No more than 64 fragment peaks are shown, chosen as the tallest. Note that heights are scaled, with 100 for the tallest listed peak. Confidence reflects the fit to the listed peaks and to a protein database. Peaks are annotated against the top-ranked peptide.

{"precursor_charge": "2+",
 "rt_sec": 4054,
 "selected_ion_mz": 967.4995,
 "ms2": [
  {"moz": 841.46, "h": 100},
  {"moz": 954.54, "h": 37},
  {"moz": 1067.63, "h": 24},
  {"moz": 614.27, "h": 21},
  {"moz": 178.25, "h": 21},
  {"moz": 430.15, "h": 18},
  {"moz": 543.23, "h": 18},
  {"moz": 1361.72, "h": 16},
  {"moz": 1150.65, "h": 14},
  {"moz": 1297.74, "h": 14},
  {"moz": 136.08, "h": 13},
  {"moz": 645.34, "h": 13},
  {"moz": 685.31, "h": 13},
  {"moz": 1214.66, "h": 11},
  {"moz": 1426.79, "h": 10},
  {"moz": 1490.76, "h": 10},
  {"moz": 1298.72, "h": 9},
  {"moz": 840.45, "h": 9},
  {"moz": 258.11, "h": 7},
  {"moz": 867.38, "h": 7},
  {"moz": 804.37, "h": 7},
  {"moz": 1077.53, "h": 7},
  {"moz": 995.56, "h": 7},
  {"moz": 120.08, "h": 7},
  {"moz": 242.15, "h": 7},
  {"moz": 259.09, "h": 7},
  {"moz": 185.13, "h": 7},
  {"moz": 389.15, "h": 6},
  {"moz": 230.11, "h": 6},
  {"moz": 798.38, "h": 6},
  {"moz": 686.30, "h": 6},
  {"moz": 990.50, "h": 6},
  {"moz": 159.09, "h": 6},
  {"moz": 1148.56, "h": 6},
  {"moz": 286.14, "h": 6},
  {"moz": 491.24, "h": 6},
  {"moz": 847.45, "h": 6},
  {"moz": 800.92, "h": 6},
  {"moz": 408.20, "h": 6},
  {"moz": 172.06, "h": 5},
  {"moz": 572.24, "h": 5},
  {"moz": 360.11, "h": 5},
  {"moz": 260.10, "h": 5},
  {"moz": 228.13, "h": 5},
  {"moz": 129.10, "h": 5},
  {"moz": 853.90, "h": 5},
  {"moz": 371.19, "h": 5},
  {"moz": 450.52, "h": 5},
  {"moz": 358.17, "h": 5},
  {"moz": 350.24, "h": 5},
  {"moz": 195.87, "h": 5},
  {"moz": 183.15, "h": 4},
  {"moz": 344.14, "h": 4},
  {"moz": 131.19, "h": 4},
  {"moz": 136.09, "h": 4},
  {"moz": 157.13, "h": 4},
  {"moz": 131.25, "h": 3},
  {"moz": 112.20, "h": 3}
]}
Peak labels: 120.08: imm. F, 157.13: a2, 185.13: b2, 228.13: internal-VGA, 230.11: internal-QE-28, 258.11: internal-QE, 260.10: internal-MQ, 389.15: internal-MQE, 408.20: internal-FM(ox)I, 645.34: y6, 800.92: y14-18^2+, 841.46: y8, 867.38: b7, 954.54: y9, 1067.63: y10, 1214.66: y11, 1297.74: y12-64, 1361.72: y12, 1490.76: y13
Proposed sequence: LAMQEFM(ox)ILPVGAANFR(+10)
Posterior probability: 99%
Modifications: oxidation on M7 and a heavy SILAC label on R17
Formula: C81[13C]6H138N18[15N]4O23S2
Error: +0.8 ppm
Matched intensity: 49%
Precursor neutral mass: 1932.984 Da
Order not shown by the fragments: L1-A2, M3-Q4, P10-V11, G12-R17

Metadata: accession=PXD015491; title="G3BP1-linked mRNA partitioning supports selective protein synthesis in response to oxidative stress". The sample under study is from Homo sapiens. Experimental condition: strain: PC-3; material: cells; extract: streptavidin pull-down of APEX-biotinylated proteins; silac mix: light empty-vector APEX control and heavy APEX-G3BP1. enzyme=trypsin. MS/MS on Orbitrap Fusion Lumos, fragmentation by HCD.